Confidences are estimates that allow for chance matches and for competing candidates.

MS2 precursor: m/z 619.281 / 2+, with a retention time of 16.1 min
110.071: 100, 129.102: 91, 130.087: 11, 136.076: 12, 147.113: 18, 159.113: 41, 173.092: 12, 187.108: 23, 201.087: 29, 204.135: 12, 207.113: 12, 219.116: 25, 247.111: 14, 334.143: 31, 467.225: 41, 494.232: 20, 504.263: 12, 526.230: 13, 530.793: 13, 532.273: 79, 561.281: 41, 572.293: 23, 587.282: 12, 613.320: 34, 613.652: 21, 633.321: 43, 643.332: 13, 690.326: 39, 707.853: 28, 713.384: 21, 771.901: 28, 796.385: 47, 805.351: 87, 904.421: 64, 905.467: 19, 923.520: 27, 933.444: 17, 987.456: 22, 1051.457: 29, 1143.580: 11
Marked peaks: 159.113 a2+, 187.108 b2+, 334.143 b3+, 494.232 y9-CH4SO++, 504.263 y4+, 526.230 y9++, 561.281 y5+, 587.282 precursor-CH4SO++, 690.326 y6+, 805.351 y7+, 904.421 y8+, 987.456 y9-CH4SO+, 1051.457 y9+
ID: SVM(ox)VDEGPTMR (very high, 99%)
Formula: C49H84N14O19S2; Source protein: Large ribosomal subunit protein uL22 (rplV, B2UMT4); Protein positions: 73-83; Protein's organism: Akkermansia muciniphila; Observed mass: 1236.547 Da
Probable co-eluting peptide: EAIKEAAPLHYTPGSSGK/3 at m/z 619.32, with 147.113 y1+, 201.087 b2+, 204.135 y2+, 532.273 y6+, 633.321 y7+, 713.384 b7+, 796.385 y8+, 923.520 b9+, 933.444 y9+, 1143.580 y11+

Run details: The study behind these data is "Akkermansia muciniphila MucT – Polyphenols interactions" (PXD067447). The origin of the sample is Akkermansia muciniphila ATCC BAA-835. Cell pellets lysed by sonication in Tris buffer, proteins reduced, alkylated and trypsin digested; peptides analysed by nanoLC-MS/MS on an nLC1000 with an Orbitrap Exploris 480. Experimental condition: strain: MucT (ATCC BAA-835); material: cells; medium: basal medium; treatment: vehicle control; time: 12 h. Cleavage enzyme: trypsin. Instrument: Orbitrap Exploris 480; fragmentation: HCD.